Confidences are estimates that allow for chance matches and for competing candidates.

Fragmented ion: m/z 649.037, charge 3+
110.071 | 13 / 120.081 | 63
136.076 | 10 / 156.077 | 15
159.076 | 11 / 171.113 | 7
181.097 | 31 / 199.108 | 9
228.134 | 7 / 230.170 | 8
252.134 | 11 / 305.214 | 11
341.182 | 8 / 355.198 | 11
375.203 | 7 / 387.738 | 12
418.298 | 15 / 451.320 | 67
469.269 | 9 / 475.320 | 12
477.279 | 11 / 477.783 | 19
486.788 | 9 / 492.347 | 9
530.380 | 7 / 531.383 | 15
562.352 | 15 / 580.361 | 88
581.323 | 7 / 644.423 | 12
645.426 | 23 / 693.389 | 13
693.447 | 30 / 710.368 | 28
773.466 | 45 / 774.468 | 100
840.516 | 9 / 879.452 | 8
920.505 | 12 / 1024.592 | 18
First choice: SALTVQFVTGTFIEK[TMTpro]
Confidence: 90%
Mods: a TMTpro tag on K15
Chemical formula: C84[13C]7H146N18[15N]2O26
Calculated monoisotopic mass: 1944.0893 Da
Intensity explained: 38%
Order not fixed by the main ion series: S1-A2, L3-T11
Fragment annotation: 120.08 (F immonium), 159.08 (b2), 305.21 (cleaved tag), 355.20 (b4-18), 375.20 (int(VQF)), 451.32 (y1), 562.35 (y2-18), 580.36 (y2), 693.45 (y3), 840.52 (y4)

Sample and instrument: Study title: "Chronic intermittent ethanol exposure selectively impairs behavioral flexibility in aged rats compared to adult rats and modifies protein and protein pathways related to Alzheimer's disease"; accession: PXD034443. The biological source of the sample is Rattus norvegicus. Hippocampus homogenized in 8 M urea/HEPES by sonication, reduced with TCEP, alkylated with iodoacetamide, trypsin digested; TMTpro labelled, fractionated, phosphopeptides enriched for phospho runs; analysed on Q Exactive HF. Digestion protease: trypsin. Source instrument: Q Exactive HF.